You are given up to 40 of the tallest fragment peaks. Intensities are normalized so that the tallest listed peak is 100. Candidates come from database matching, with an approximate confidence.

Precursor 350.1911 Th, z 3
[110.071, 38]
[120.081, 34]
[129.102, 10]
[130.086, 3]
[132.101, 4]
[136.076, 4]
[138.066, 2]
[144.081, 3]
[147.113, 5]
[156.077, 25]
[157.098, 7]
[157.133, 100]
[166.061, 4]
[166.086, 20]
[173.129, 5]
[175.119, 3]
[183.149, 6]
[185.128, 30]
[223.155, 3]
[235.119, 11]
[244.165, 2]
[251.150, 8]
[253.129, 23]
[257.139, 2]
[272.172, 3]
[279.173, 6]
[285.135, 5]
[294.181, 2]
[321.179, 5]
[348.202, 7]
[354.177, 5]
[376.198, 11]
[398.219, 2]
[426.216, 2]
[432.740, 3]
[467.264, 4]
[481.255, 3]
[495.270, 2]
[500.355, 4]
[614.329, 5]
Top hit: SPLHFLTPH 99%
Modified residues: none
Error: +1.2 ppm
Intensity explained: 44%
Protein: RNA ligase 1 (Rlig1, Q8BHN7)
Taxon: Mus musculus
Assignments: 110.071 [imm H] | 120.081 [imm F] | 156.077 [y1] | 253.129 [y2] | 376.198 [y6++] | 235.119 [y2-H2O] | 157.098 [a2] | 348.202 [internal-PLH] | 321.179 [y8+++] | 614.329 [y5] | 354.177 [y3] | 467.264 [y4] | 432.740 [y7++] | 398.219 [internal-LHF] | 495.270 [internal-PLHF] | 138.066 [y1-H2O]

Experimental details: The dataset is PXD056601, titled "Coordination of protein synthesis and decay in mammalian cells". The specimen is from Mus musculus. The protein sample was treated with trypsin for digestion. Note that the data were acquired on Orbitrap Exploris 480 with HCD fragmentation.